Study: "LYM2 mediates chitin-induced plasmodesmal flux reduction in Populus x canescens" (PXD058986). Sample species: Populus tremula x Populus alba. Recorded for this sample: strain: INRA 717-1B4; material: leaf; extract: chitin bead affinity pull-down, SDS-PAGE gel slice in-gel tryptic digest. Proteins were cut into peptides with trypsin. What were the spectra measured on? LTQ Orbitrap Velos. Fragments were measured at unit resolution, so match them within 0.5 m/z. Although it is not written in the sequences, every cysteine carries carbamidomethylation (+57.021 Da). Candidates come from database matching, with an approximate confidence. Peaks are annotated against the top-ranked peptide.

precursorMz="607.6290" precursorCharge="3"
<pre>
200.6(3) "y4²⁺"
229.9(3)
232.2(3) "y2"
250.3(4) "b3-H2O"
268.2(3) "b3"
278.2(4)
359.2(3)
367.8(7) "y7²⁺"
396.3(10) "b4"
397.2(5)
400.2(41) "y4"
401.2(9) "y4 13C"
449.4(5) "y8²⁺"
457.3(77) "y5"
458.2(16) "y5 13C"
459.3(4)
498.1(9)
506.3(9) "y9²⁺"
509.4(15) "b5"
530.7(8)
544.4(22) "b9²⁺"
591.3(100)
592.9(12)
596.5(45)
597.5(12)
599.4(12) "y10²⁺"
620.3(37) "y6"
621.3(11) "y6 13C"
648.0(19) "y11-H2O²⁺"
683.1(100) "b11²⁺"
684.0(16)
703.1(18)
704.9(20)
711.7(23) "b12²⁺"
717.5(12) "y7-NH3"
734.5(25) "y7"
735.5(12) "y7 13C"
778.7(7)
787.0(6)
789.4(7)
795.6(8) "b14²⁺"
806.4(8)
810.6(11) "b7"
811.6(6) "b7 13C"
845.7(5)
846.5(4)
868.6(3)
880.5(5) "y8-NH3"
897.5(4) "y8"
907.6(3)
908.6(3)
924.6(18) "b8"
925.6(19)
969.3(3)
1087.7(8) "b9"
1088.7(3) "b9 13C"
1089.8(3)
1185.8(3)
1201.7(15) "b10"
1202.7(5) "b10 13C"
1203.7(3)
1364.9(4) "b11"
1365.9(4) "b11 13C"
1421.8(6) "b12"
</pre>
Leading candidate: GPLQLS(fo)WNYNYGPAGR 0.45; else GPIQLS(fo)WNYNYGPAGR 0.45
The sequence fits with Ile and with Leu.